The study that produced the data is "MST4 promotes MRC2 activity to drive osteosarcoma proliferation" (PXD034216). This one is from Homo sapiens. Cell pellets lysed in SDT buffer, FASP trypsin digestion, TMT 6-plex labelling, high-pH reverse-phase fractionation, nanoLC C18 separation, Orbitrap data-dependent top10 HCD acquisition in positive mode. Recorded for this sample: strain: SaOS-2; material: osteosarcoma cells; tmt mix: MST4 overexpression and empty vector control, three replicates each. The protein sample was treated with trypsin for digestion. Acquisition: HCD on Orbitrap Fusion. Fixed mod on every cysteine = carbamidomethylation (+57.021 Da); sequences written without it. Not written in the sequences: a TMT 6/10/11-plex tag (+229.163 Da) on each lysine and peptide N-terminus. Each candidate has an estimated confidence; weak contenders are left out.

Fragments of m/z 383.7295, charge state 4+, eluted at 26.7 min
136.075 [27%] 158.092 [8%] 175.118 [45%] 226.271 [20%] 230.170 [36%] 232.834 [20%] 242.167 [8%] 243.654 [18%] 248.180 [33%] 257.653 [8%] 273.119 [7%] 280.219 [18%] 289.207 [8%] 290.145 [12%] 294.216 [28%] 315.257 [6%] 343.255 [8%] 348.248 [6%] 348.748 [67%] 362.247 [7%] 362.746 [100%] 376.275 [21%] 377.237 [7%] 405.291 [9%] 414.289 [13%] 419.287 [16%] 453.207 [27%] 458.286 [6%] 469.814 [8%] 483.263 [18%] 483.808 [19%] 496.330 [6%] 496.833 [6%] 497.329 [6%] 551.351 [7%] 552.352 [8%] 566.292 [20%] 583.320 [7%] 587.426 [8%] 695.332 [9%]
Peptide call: KHLELYDR 0.99
Elemental formula: C64[13C]8H116N16[15N]2O18
Theoretical neutral mass: 1530.8924 Da
Bonds covered: 7 of 7
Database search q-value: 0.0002
Protein match: U3 small nucleolar RNA-associated protein 15 homolog (UTP15, Q8TED0)
Organism: Homo sapiens
Precursor neutral mass: 1530.889 Da
Order not fixed by the main ion series: none
Fragment ions: immonium Y 136.075; y1-NH3 158.092; y1 175.118; cleaved tag 230.170; b2+++ 242.167; y2-NH3 273.119; y2 290.145; b1++ 294.216; b2++ 362.746; b3++ 419.287; y3 453.207; b4++ 483.808; y4 566.292; b1 587.426; y5 695.332